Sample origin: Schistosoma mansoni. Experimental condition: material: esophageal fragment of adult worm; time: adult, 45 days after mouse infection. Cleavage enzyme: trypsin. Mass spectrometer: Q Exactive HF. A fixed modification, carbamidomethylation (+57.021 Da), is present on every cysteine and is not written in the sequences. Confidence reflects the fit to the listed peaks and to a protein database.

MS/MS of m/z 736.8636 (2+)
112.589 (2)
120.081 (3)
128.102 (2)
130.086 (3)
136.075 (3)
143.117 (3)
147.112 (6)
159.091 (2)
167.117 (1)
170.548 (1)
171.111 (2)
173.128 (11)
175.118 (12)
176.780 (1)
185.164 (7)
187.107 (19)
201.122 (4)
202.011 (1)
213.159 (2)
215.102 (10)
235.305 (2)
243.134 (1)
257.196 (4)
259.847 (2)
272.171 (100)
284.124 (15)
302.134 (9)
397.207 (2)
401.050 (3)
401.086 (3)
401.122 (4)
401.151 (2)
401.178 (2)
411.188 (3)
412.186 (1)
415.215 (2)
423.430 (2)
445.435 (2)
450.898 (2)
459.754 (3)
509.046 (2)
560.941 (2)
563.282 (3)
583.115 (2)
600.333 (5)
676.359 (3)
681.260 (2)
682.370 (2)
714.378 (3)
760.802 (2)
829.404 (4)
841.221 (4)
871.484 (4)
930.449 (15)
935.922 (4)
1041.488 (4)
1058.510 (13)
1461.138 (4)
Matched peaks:
m/z 173.128: int SI-CO
m/z 175.118: y1
m/z 187.107: a2
m/z 201.122: int SI
m/z 215.102: b2
m/z 272.171: y2
m/z 284.124: b3-H2O
m/z 302.134: b3
m/z 397.207: b4-H2O
m/z 415.215: b4
m/z 714.378: y6
m/z 829.404: y7
m/z 930.449: y8
m/z 1041.488: y9-NH3
m/z 1058.510: y9
Candidate: DVSIQTDVDLDPR (very high)
PTMs: none | Calculated monoisotopic mass: 1471.7155 Da | Error: -1.9 ppm | Share of listed intensity explained: 66% | Cleavages seen: 8 of 12 | Order taken from the database: D1-V2, V8-D11